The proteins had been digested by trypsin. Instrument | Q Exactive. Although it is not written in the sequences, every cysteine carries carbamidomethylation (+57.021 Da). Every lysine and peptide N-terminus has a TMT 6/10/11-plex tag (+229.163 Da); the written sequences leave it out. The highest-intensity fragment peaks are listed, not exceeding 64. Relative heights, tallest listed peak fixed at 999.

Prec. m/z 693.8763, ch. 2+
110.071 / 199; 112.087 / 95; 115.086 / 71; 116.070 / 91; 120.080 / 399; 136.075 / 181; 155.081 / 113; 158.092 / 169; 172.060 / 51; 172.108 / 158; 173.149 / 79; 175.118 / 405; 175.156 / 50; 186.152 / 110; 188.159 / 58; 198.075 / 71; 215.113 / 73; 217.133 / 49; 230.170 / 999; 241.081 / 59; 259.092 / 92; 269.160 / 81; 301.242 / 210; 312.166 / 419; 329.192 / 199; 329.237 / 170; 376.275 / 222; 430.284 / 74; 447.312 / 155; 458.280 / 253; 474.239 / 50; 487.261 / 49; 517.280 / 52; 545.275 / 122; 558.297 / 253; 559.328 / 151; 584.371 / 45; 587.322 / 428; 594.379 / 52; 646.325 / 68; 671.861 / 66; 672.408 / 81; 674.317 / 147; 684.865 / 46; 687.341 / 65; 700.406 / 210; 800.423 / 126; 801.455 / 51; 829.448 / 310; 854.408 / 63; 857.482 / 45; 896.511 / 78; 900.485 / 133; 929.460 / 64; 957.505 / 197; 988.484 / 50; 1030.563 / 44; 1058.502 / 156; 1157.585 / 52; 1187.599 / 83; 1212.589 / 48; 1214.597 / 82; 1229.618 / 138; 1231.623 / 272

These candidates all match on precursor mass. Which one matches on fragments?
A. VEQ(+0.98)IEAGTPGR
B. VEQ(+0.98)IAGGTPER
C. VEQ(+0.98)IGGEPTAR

Best fit: A
Matched b and y ions by option: 15 for A, 9 for B and 9 for C.

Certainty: very strong
Labelled peaks: 175.118 y1, 329.192 y3, 487.261 y5, 558.297 y6, 687.341 y7, 800.423 y8, 929.460 y9, 1058.502 y10, 329.237 b1, 458.280 b2, 587.322 b3, 700.406 b4, 829.448 b5, 900.485 b6, 957.505 b7, 158.092 y1-NH3, 215.113 y2-NH3, 312.166 y3-NH3, 301.242 a1, 430.284 a2, 559.328 a3, 672.408 a4, 801.455 a5, 684.865 p-H2O^2, 155.081 int. PG, 241.081 int. EQ(+0.98)-H2O, 259.092 int. EQ(+0.98), 112.087 R-NH3 immonium, 230.170 cleaved tag